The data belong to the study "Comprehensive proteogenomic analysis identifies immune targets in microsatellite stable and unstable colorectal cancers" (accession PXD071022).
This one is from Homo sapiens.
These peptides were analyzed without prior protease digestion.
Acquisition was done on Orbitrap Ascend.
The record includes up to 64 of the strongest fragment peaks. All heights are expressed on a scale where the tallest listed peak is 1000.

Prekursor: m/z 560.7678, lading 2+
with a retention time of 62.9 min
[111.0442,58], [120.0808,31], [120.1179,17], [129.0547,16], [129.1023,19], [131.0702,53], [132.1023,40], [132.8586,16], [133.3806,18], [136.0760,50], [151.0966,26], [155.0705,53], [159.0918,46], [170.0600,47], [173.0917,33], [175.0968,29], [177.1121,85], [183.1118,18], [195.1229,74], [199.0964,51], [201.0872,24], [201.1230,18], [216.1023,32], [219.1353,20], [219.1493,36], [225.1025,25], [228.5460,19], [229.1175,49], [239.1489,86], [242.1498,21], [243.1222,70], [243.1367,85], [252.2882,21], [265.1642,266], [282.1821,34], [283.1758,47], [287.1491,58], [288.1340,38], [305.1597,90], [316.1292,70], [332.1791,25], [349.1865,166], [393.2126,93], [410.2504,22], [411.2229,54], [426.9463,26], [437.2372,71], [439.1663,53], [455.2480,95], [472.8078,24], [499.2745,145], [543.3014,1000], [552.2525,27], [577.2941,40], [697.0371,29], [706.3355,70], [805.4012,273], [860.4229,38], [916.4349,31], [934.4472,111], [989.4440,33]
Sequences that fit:
- WEVESRDSL 99%
Chemical formula: C48H73N13O18
Error: +1.2 ppm
Bond coverage: 6 of 8
Precursor neutral mass: 1119.521 Da
Peaks accounted for: 132.1023 y1, 219.1353 y2, 577.2941 y5, 706.3355 y6, 805.4012 y7, 934.4472 y8, 316.1292 b2, 989.4440 b8, 201.1230 y2-H2O, 916.4349 y8-H2O, 288.1340 a2, 552.2525 precursor-NH3++, 159.0918 imm. W